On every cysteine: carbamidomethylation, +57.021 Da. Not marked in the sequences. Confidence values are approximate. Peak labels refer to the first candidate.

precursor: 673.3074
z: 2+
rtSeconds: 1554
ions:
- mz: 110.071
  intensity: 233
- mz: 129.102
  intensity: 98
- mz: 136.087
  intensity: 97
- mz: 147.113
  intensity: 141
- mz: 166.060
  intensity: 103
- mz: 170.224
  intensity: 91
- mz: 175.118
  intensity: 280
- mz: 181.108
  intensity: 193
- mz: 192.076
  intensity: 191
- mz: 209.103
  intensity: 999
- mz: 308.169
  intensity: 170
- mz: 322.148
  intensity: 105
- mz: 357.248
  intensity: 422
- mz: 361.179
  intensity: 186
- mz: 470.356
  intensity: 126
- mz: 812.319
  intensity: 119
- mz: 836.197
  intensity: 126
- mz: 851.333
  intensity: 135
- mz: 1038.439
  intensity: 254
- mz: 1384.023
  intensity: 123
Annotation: 175.118 y1 +R | 361.179 y3 +AD | 1038.439 y10 | 209.103 b2 +AH | 308.169 b3 +V | 851.333 y8-NH3 | 181.108 a2 | 110.071 H immonium
First choice: AHVGIGYDGDADR
Est. probability: 0.90
Mods: none | Chemical formula: C56H84N18O21 | Share of listed intensity explained: 58% | Protein match: Bifunctional Phosphomannomutase/phosphoglucomutase (manB, A0A0K2GFY5) | Protein positions: 227-239 | Taxon: Nitrospira moscoviensis | Observed mass: 1344.600 Da | Residues whose order the peaks leave open: A1-H2, G4-D10, A11-D12

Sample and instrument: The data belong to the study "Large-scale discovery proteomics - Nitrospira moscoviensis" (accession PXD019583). Sample organism: Nitrospira moscoviensis. Experimental condition: run type: fraction series; strain: M-1; genome: NZ_CP011801.1; material: cells; medium: NOB mineral salts medium with nitrite; setting: membrane bioreactor, steady state; extract: soluble protein fraction, high pH reversed-phase fractionated; fraction: high pH fraction 8. The proteins had been digested by trypsin. The spectra were recorded on Q Exactive.